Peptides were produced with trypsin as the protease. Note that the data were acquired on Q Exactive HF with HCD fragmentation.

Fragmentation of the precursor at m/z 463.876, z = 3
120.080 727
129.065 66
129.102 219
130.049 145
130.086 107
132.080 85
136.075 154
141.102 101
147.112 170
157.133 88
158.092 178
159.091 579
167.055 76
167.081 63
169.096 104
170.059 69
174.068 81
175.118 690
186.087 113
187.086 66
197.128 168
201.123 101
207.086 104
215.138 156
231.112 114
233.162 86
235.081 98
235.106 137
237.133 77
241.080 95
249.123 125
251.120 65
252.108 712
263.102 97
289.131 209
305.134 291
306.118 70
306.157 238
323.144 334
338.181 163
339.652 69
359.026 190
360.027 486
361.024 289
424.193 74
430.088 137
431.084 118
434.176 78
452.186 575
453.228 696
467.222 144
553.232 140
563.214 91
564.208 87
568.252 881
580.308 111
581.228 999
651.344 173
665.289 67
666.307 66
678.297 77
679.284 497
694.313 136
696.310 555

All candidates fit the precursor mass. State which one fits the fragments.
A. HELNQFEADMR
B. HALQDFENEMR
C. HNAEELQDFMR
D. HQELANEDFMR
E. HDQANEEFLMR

Selected: C, HNAEELQDFMR. The b and y ions that match come to 2 for A, 4 for B, 10 for C, 4 for D and 3 for E.

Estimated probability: 99%
Identified fragments: {"imm(F)": 120.080, "y1-NH3": 158.092, "y1": 175.118, "int(NA)": 186.087, "b2-NH3": 235.081, "int(DF-CO)": 235.106, "b2": 252.108, "int(DF)": 263.102, "y2-NH3": 289.131, "b3-H2O": 305.134, "b3-NH3": 306.118, "y2": 306.157, "b3": 323.144, "y5-H2O^2+": 339.652, "a4": 424.193, "b4-H2O": 434.176, "b4": 452.186, "y3": 453.228, "a5": 553.232, "b5-H2O": 563.214, "b5-NH3": 564.208, "y4": 568.252, "b5": 581.228, "y5-H2O": 678.297, "y5-NH3": 679.284, "b6": 694.313, "y5": 696.310}